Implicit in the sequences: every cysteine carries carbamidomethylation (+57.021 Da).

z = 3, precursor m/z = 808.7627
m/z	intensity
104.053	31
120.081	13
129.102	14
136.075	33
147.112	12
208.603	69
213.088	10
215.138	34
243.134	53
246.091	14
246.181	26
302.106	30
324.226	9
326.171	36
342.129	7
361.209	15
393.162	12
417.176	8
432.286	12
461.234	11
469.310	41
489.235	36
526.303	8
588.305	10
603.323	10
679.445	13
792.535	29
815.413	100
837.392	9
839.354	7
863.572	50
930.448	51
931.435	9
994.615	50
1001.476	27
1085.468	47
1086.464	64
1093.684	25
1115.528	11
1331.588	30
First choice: KLNIPIIAMVDTNADPDEIDVK
Estimated probability: 99%
Formula: C106H178N26O36S; Calculated monoisotopic mass: 2423.2618 Da; Precursor error: +1.9 ppm; Intensity explained: 61%; Backbone bonds with an ion: 13 of 21; Source protein: Small ribosomal subunit protein uS2 (rpsB, A0A3Q8CAP0); Taxon: Liquorilactobacillus hordei; Neutral mass: 2423.266 Da
Peaks accounted for:
* 104.053 = immonium M
* 129.102 = y1-H2O
* 147.112 = y1
* 213.088 = internal-DP
* 215.138 = internal-EI-CO
* 243.134 = internal-EI
* 246.181 = y2
* 324.226 = internal-IPI
* 342.129 = internal-PDE
* 361.209 = y3
* 432.286 = b8++
* 469.310 = b4
* 526.303 = internal-PIIAM
* 679.445 = b6
* 792.535 = b7
* 815.413 = y7
* 863.572 = b8
* 930.448 = y8
* 994.615 = b9
* 1001.476 = y9
* 1093.684 = b10
* 1115.528 = y10
* 1331.588 = y12

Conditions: Recorded for this sample: organism: Liquorilactobacillus hordei; strain: TMW 1.1822; material: whole culture cells; treatment: none (single culture); time: 10 hour; medium: water kefir medium. Protein cleavage by trypsin. MS/MS on Q Exactive HF, fragmentation by HCD.